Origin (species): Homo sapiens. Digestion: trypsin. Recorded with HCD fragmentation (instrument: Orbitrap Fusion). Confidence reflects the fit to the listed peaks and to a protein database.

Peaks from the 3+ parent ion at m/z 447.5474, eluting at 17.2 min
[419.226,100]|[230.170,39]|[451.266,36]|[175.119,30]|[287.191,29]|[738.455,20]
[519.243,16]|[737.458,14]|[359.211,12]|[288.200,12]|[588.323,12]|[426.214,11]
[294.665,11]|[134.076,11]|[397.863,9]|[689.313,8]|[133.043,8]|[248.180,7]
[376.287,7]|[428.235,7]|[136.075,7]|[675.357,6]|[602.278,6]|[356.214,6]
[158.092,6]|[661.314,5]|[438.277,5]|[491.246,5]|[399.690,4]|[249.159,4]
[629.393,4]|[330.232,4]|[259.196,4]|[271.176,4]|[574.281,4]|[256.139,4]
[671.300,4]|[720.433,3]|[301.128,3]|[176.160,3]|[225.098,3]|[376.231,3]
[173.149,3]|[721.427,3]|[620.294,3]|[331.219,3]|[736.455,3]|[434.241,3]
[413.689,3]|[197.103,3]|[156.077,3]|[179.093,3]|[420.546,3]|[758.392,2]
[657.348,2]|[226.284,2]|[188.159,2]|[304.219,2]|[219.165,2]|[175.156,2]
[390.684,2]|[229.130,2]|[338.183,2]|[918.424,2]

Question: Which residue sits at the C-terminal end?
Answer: Arginine, i.e. R.

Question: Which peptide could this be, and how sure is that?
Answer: [TMT6plex]-EC[Carbamidomethyl]M[Oxidation]SHYLR [99%]

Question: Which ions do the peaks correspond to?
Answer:
175.119 → y1
288.200 → y2
451.266 → y3
588.323 → y4
294.665 → y4^2+
675.357 → y5
338.183 → y5^2+
359.211 → b1
519.243 → b2
158.092 → y1-NH3
271.176 → y2-NH3
434.241 → y3-NH3
657.348 → y5-H2O
758.392 → y6-CH4SO
918.424 → y7-CH4SO
602.278 → b3-CH4SO
689.313 → b4-CH4SO
331.219 → a1
491.246 → a2
426.214 → prec-CH4SO^3+
133.043 → imm(C(cam))
136.075 → imm(Y)
230.170 → whole tag

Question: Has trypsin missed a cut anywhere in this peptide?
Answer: Missed sites: 0.

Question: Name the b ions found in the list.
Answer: b1 and b2.

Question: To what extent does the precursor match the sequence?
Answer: A theoretical m/z of 447.5478 puts the error at -0.9 ppm.